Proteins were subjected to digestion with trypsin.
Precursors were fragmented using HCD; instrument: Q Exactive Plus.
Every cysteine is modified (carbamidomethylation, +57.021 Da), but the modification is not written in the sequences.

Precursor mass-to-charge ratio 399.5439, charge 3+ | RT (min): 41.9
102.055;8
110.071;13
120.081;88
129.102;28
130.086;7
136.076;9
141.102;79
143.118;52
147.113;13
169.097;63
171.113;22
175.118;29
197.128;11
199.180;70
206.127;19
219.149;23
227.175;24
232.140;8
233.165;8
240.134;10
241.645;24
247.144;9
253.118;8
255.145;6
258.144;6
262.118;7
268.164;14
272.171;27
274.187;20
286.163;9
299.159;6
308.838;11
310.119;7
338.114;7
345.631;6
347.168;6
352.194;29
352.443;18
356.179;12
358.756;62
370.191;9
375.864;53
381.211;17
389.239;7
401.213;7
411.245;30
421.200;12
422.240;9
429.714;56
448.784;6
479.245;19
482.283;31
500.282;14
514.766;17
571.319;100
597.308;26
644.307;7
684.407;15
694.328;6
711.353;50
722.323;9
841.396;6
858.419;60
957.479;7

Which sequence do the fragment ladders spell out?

Taking the precursor at m/z 399.5439 with its charge of 3+, we get a neutral mass of 1195.610 Da.

y ions read from the C-terminal end; the starting point is water plus a proton (19.018):
y1 175.118: +156.100 = R
y2 274.187: +99.069 = V
y3 411.245: +137.058 = H
y4 482.283: +71.038 = A
y5 597.308: +115.025 = D
y6 711.353: +114.045 = N
y7 858.419: +147.066 = F
y8 957.479: +99.060 = V
Step from the final y ion to the whole peptide (MH+): 239.14 = unidentified residues

Series: b; read from: N-terminus; start: a proton (1.007):
b2 169.097: +168.090 = a mass that would fit A + P
b3 240.134: +71.037 = A

Putting the steps together: <gap 168.090>AVFNDAHVR. This is not a full sequence.

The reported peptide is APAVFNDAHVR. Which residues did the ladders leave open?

Gap 168.090 -> AP (168.090)
Its calculated mass is 1195.610 Da, and the precursor gives 1195.610.

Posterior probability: 99%
Assignments:
- imm(H), 110.071
- imm(F), 120.081
- a2, 141.102
- internal-AV-CO, 143.118
- b2, 169.097
- internal-AV, 171.113
- y1, 175.118
- y3^2, 206.127
- internal-VF-CO, 219.149
- b3, 240.134
- y4^2, 241.645
- internal-VF, 247.144
- internal-FN, 262.118
- internal-PAV, 268.164
- y2, 274.187
- y5^2, 299.159
- y6^2, 356.179
- y10^3, 375.864
- y3, 411.245
- y7-NH3^2, 421.200
- y7^2, 429.714
- y8^2, 479.245
- y4, 482.283
- y9^2, 514.766
- y5, 597.308
- internal-PAVFND, 644.307
- y6-NH3, 694.328
- y6, 711.353
- y7-NH3, 841.396
- y7, 858.419
- y8, 957.479